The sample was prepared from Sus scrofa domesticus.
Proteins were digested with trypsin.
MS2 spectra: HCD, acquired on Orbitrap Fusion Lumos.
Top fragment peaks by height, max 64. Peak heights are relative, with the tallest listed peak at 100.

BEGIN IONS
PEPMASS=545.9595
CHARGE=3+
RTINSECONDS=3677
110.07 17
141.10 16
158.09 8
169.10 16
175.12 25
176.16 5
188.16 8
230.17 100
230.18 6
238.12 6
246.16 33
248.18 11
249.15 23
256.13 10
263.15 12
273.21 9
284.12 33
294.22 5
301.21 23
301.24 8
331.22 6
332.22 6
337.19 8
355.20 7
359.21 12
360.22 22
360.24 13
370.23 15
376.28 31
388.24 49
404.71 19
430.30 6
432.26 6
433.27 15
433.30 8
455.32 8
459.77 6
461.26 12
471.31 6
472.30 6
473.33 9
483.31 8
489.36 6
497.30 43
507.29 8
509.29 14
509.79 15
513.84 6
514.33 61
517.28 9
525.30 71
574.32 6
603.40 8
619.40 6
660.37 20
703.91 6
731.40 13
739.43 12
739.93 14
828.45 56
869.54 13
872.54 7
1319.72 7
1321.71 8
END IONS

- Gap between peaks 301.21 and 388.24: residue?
  Measured gap 87.03 versus residue mass 87.03: a match to serine (S).

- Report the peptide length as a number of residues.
  14 residues long.

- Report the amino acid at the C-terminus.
  Arginine, written R.

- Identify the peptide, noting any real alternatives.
  [TMT6plex]-ASHPADPASVVEAR (secure)

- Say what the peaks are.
  tag ion 230.17; b_3+ 525.30; y_8+ 828.45; b_2+ 388.24; a_3+ 497.30; y_2+ 246.16; internal PAD 284.12; y_1+ 175.12; b_1+ 301.21; y_6+ 660.37; b_6++ 404.71; immonium H 110.07; internal PA-CO 141.10; internal PA 169.10; b_2-H2O+ 370.23; y_7+ 731.40; a_2+ 360.24; b_3++ 263.15; internal PAS 256.13; a_1+ 273.21; b_3-H2O+ 507.29; y_1-NH3+ 158.09; internal PASV 355.20; internal PAS-H2O 238.12

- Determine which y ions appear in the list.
  y1, y2, y6, y7 and y8.

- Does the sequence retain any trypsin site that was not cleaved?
  No site was missed.

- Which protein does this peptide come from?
  Dipeptidyl peptidase 2 (A0A8D0MWR2), residues 821 to 834; number of other genes with the same peptide: 11.

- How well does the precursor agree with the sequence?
  Since the calculated m/z is 545.9599, the error works out to -0.8 ppm.